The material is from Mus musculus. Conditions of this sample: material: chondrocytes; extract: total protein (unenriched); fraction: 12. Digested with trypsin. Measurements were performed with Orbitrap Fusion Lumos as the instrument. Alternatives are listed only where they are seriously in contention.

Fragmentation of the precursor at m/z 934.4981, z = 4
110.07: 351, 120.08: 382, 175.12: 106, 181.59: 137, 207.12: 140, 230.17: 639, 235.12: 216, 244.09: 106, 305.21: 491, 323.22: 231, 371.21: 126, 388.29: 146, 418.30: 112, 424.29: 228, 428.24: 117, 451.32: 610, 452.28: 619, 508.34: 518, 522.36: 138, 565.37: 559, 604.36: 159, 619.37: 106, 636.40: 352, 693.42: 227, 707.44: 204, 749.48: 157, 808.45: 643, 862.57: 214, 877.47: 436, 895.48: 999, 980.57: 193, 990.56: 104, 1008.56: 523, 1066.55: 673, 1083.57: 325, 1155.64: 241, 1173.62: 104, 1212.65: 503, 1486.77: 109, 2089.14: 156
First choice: [TMTpro]-FIQDSIFGLC[Carbamidomethyl]PHM[Oxidation]TEDNK[TMTpro]DLIQGK[TMTpro]
Match confidence: confident
Molecular formula: C147[13C]21H267N35[15N]6O49S2; Calculated mass: 3733.9629 Da; Intensity explained: 73%; Backbone bonds with an ion: 13 of 23; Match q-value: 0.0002; Species: Mus musculus; Measured neutral mass: 3733.963 Da; Stretches of unproven order: L9-D19
Fragment ions:
  895.48 b5
  808.45 b4
  452.28 b1
  451.32 y1
  565.37 b2
  1008.56 b6
  508.34 y2
  1212.65 b8
  305.21 intact tag
  877.47 b5-18
  120.08 imm(F)
  636.40 y3
  110.07 imm(H)
  1155.64 b7
  424.29 a1
  693.42 b3
  235.12 internal-PH
  862.57 y5
  980.57 a6
  749.48 y4
  2089.14 y13-64
  207.12 internal-PH-28
  244.09 internal-QD
  619.37 y3-17
  990.56 b6-18